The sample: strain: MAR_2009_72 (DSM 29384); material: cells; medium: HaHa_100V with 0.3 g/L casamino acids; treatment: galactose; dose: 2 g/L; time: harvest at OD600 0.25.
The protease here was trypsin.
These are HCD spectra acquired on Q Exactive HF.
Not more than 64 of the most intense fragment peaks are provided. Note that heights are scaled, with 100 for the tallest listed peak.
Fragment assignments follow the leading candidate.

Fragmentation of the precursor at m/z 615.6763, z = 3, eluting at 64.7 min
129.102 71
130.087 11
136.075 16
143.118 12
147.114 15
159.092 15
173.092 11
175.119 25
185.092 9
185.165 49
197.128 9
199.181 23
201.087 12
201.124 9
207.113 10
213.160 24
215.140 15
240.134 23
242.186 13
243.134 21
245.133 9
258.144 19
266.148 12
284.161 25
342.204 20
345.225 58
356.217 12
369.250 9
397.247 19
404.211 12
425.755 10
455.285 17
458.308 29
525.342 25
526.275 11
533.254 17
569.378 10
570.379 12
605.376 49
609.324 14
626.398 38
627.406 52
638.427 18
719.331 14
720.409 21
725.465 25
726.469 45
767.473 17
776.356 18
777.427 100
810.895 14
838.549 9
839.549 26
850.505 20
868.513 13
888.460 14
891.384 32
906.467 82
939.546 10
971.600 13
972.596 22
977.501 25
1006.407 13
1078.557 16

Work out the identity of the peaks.
| m/z | ion |
|---|---|
| 175.119 | y1 +R |
| 345.225 | y3 +GI |
| 458.308 | y4 +I |
| 605.376 | y5 +F |
| 720.409 | y6 +D |
| 777.427 | y7 +G |
| 906.467 | y8 +E |
| 977.501 | y9 +A |
| 1078.557 | y10 +T |
| 242.186 | b2 +KI |
| 525.342 | b5 +PSV |
| 638.427 | b6 +I |
| 767.473 | b7 +E |
| 868.513 | b8 +T |
| 939.546 | b9 +A |
| 888.460 | y8-H2O |
| 850.505 | b8-H2O |
| 425.755 | b8-H2O²⁺ |
| 266.148 | internal PSV-H2O |
| 284.161 | internal PSV |
| 342.204 | internal VIE |
| 397.247 | internal IPSV |

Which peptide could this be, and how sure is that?
KIPSVIETAEGDFIGIR
Certainty: 99%

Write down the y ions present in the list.
y1, y3, y4, y5, y6, y7, y8, y9 and y10.

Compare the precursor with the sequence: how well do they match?
The error is +1.5 ppm relative to the theoretical m/z of 615.6754.

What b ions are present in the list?
b2, b5, b6, b7, b8 and b9.